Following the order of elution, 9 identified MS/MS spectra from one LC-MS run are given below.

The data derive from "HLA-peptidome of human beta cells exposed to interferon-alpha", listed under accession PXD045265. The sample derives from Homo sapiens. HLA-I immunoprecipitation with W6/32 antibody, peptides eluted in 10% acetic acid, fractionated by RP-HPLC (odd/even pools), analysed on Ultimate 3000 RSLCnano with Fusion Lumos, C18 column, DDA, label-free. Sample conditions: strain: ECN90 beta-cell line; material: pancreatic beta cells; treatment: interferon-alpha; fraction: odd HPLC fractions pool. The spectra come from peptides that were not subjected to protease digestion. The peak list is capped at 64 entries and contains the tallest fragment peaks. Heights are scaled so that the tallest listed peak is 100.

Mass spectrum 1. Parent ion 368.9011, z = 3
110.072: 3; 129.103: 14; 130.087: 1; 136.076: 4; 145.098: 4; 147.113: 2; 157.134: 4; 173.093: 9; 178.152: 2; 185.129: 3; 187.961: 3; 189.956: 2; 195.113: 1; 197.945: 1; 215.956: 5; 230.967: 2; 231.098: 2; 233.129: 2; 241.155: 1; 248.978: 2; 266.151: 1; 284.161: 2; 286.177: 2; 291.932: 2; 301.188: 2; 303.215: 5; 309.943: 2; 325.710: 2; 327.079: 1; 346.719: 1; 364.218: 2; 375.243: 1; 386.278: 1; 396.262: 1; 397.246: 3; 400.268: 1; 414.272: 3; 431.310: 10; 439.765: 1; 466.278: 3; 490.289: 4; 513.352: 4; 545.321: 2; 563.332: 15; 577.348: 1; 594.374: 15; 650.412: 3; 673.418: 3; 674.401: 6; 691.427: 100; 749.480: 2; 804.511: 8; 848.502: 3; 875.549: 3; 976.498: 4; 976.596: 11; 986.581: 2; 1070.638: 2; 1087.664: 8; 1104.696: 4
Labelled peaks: 129.103 [y1-H2O], 130.087 [y1-NH3], 136.076 [immonium Y], 145.098 [internal TA-CO], 147.113 [y1], 157.134 [internal AI-CO], 173.093 [internal TA], 185.129 [internal AI], 284.161 [b3-NH3], 286.177 [internal TAI], 301.188 [b3], 303.215 [y2], 386.278 [a4], 396.262 [b4-H2O], 397.246 [b4-NH3], 414.272 [b4], 431.310 [y3], 545.321 [internal PYKR], 577.348 [y4-NH3], 594.374 [y4], 691.427 [y5], 804.511 [y6], 875.549 [y7], 976.596 [y8], 1104.696 [precursor]
What it could be:
  KTAIPYKRK, probability 99%
Matched intensity: 68%; Protein: CD302 antigen (CD302, Q8IX05); Taxon: Homo sapiens

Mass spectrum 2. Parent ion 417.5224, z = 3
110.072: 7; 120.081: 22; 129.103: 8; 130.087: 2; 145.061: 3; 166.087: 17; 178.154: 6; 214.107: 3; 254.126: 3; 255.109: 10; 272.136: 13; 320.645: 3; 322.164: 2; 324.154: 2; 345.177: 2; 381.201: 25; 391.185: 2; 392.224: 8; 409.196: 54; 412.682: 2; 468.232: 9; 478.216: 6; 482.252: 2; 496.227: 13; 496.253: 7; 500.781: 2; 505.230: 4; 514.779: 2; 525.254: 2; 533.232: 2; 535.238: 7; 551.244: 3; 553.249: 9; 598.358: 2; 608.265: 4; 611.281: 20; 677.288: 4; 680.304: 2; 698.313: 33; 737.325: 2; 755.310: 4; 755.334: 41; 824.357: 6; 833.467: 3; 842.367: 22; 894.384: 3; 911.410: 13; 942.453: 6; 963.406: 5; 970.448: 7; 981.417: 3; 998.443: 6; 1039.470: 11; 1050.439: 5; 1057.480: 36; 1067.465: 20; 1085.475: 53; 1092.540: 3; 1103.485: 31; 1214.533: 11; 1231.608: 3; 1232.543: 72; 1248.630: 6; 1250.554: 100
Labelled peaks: 110.072 [immonium H], 120.081 [immonium F], 145.061 [internal SG], 166.087 [y1], 254.126 [b2-H2O], 255.109 [b2-NH3], 272.136 [b2], 320.645 [b6++], 381.201 [a3], 391.185 [b3-H2O], 409.196 [b3], 412.682 [y8-H2O++], 468.232 [a4], 478.216 [b4-H2O], 496.227 [b4], 496.253 [y4], 525.254 [a5], 535.238 [b5-H2O], 553.249 [b5], 611.281 [y5], 680.304 [y6-H2O], 698.313 [y6], 737.325 [y7-H2O], 755.310 [b7], 755.334 [y7], 824.357 [y8-H2O], 842.367 [y8], 894.384 [b8-NH3], 911.410 [b8], 970.448 [a9], 981.417 [b9-NH3], 998.443 [b9], 1057.480 [a10], 1067.465 [b10-H2O], 1085.475 [b10], 1250.554 [precursor]
What it could be:
  DRHSGSDRSSF, probability 99%
Matched intensity: 73%; Protein: SERPINE1 mRNA-binding protein 1 (SERBP1, Q8NC51); Taxon: Homo sapiens

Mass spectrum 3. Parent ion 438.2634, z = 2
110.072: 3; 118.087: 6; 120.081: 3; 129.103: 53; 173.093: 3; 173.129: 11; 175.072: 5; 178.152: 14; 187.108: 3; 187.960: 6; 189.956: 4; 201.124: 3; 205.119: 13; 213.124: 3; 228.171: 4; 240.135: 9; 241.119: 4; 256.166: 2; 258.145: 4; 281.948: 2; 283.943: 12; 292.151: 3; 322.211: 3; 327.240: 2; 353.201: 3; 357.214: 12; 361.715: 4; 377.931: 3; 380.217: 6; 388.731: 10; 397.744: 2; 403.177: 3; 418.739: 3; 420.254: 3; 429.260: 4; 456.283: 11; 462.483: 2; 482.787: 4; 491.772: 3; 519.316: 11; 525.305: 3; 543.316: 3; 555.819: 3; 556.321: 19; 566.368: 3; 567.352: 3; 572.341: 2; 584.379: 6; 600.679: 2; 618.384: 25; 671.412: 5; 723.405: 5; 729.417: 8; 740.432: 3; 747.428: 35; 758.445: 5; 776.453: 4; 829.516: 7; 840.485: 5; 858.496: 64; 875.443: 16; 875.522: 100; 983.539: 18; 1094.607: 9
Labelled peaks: 118.087 [y1], 187.108 [y2-H2O], 205.119 [y2], 240.135 [b2-H2O], 241.119 [b2-NH3], 258.145 [b2], 292.151 [y3], 327.240 [internal VKV], 357.214 [b3], 429.260 [precursor-H2O++], 456.283 [internal EVKV], 519.316 [y5], 566.368 [b5-H2O], 567.352 [b5-NH3], 584.379 [b5], 618.384 [y6], 671.412 [b6], 729.417 [y7-H2O], 740.432 [b7-H2O], 747.428 [y7], 758.445 [b7], 875.522 [precursor]
What it could be:
  KEVKVSSV, probability 98%
Matched intensity: 45%; Protein: Protein ELYS (AHCTF1, Q8WYP5); Taxon: Homo sapiens

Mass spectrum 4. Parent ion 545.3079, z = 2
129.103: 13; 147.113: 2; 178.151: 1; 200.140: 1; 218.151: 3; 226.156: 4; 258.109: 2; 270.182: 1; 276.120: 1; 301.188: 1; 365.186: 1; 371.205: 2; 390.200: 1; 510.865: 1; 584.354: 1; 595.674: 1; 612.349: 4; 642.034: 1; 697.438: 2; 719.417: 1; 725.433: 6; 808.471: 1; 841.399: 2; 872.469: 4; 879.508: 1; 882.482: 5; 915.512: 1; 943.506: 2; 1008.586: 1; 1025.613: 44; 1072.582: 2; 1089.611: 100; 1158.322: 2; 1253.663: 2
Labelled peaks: 129.103 [y1-H2O], 147.113 [y1], 200.140 [y2-H2O], 218.151 [y2], 301.188 [y3-CH4SO], 365.186 [y3], 371.205 [b3], 584.354 [a5], 612.349 [b5], 697.438 [a6], 719.417 [y6], 725.433 [b6], 808.471 [b7-CH4SO], 872.469 [b7], 879.508 [b8-CH4SO], 915.512 [a8], 943.506 [b8], 1089.611 [precursor]
What it could be:
  RVDQIIM[+15.9949]AK, probability 90%
Matched intensity: 67%; Protein: T-complex protein 1 subunit theta (CCT8, P50990); Taxon: Homo sapiens

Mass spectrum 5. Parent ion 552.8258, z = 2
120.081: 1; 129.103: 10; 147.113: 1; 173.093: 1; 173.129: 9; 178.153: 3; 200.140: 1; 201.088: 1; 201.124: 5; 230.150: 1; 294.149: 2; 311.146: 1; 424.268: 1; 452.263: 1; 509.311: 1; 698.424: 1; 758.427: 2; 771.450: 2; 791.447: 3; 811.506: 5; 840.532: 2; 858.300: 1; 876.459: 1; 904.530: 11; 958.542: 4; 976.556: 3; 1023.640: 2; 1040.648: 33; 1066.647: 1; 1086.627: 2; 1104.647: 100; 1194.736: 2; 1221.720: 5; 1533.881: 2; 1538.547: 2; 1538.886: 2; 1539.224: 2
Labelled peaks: 129.103 [y1-H2O], 147.113 [y1], 173.129 [a2], 201.124 [b2], 230.150 [y2-CH4SO], 294.149 [y2], 509.311 [y8++], 698.424 [b6], 791.447 [y6], 811.506 [b7], 840.532 [y7-CH4SO], 904.530 [y7], 958.542 [b8], 1104.647 [precursor]
What it could be:
  SLLERVLM[+15.9949]K, probability 99%
Matched intensity: 68%

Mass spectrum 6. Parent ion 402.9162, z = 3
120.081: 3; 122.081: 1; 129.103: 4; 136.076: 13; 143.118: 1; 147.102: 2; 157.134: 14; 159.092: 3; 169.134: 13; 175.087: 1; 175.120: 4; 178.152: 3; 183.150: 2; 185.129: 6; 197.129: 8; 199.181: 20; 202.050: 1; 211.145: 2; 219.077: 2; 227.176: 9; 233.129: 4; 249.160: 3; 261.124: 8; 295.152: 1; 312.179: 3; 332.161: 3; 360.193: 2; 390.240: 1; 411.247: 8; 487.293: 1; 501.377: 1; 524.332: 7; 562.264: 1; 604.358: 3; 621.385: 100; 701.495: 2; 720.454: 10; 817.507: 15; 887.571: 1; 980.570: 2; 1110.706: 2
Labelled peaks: 136.076 [immonium Y], 169.134 [internal PV-CO], 175.120 [y1], 183.150 [internal PL-CO], 197.129 [internal PV], 199.181 [a2], 211.145 [internal PL], 227.176 [b2], 233.129 [internal YP-CO], 261.124 [internal YP], 295.152 [y2-NH3], 312.179 [y2], 360.193 [internal YPV], 390.240 [b3], 411.247 [y3], 487.293 [b4], 524.332 [y4], 604.358 [y5-NH3], 621.385 [y5], 720.454 [y6], 817.507 [y7], 980.570 [y8]
What it could be:
  LLYPVPLVHR, probability 99%
Matched intensity: 81%; Protein: Kinesin-like protein KIF1A (KIF1A, Q12756); Taxon: Homo sapiens

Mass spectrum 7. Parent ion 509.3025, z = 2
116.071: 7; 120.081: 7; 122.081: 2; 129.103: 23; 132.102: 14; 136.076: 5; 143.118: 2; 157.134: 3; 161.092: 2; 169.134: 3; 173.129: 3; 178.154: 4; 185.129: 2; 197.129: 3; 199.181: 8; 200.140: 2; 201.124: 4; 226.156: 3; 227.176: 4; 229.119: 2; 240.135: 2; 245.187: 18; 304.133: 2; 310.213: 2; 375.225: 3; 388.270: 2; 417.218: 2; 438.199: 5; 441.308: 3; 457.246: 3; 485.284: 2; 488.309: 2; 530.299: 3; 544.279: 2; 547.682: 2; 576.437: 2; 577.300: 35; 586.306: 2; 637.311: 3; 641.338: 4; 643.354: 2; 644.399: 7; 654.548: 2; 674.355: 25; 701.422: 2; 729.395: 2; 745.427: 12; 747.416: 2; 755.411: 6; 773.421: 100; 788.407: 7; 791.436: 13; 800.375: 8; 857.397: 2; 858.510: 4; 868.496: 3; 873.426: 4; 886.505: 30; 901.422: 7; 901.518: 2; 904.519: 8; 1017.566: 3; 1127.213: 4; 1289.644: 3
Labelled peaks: 132.102 [y1], 136.076 [immonium Y], 169.134 [internal PV-CO], 197.129 [internal PV], 227.176 [y2-H2O], 245.187 [y2], 310.213 [internal PVI], 441.308 [y4], 457.246 [internal PYPV], 577.300 [b5], 674.355 [b6], 701.422 [y6], 745.427 [a7], 755.411 [b7-H2O], 773.421 [b7], 858.510 [a8], 868.496 [b8-H2O], 886.505 [b8]
What it could be:
  KTSPYPVIL, probability 95%
Matched intensity: 60%; Protein: 1-phosphatidylinositol 4,5-bisphosphate phosphodiesterase beta-3 (PLCB3, Q01970); Taxon: Homo sapiens

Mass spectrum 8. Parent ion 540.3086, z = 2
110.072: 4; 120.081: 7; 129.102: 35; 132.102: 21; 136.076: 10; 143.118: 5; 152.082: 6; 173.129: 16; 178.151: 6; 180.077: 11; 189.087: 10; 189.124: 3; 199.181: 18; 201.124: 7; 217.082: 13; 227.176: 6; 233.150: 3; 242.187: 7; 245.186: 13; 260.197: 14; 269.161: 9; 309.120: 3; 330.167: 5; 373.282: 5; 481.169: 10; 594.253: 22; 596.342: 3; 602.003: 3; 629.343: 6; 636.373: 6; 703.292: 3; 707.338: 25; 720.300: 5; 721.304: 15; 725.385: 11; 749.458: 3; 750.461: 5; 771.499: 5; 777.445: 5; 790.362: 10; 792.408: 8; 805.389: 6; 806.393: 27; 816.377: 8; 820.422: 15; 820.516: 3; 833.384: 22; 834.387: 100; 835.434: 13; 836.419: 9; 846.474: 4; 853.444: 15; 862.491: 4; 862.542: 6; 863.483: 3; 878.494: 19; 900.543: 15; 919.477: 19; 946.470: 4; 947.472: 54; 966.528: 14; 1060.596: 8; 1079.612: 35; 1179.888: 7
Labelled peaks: 110.072 [immonium H], 132.102 [y1], 199.181 [a2], 227.176 [b2], 269.161 [y2], 596.342 [y5], 725.385 [y6], 835.434 [y7-H2O], 836.419 [y7-NH3], 853.444 [y7], 966.528 [y8], 1079.612 [precursor]
What it could be:
  LLQEDLVHI, probability 99%
Matched intensity: 20%; Protein: Pleckstrin homology domain-containing family A member 7 (PLEKHA7, Q6IQ23); Taxon: Homo sapiens
Further peaks fit a co-eluting peptide: SEILKQFTL (2+, m/z 539.81): 217.082 [b2], 233.150 [y2], 330.167 [b3], 636.373 [y5], 749.458 [y6], 846.474 [b7], 862.542 [y7]

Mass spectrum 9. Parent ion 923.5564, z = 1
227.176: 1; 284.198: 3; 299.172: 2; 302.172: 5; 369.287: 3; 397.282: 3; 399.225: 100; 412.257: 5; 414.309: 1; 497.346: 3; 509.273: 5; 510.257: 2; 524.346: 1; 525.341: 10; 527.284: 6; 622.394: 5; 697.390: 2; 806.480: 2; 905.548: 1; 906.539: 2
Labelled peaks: 227.176 [b2], 284.198 [b3], 299.172 [internal GIQ], 302.172 [y3], 369.287 [a4], 397.282 [b4], 399.225 [y4], 412.257 [internal LGIQ], 497.346 [a5], 509.273 [y5-H2O], 510.257 [y5-NH3], 525.341 [b5], 527.284 [y5], 622.394 [b6], 697.390 [y7], 806.480 [b8], 905.548 [precursor-H2O], 906.539 [precursor-NH3]
What it could be:
  ILGIQPPSV, probability 99%
Matched intensity: 98%; Protein: SR-related and CTD-associated factor 8 (SCAF8, Q9UPN6); Taxon: Homo sapiens